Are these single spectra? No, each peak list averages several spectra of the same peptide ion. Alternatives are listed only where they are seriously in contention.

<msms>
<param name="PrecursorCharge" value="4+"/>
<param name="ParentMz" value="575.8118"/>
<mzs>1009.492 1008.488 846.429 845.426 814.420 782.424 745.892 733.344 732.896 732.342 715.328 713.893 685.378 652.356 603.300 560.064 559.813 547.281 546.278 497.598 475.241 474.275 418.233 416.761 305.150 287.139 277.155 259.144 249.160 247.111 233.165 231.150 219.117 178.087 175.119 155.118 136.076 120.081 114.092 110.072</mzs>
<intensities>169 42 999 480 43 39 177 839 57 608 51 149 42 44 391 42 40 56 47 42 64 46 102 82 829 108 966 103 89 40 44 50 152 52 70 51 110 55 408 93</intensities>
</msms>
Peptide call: M(ox)VVTLIHPIAM(ox)DDGLRFAIR
Certainty: 0.90
Formula: C102H170N28O28S2
Intensity explained: 15%
Cleavages seen: 7 of 19
Order not shown by the fragments: M1-V2, T4-I6, P8-D12, G14-I19
Labelled peaks: y13(2+) 745.892, a2 219.117, y13-CH4SO(2+) 713.893, H immonium 110.072, y7(2+) 416.761, y1 175.119, F immonium 120.081, y8(2+) 474.275, y17(3+) 652.356, y14(2+) 814.420, parent-CH4SO(4+) 13C 560.064, y13(3+) 497.598, y18(3+) 685.378, b2 247.111, parent-CH4SO(4+) 559.813, y14-CH4SO(2+) 782.424

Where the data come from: Organism of origin: Escherichia coli. Method used for fragmentation: HCD.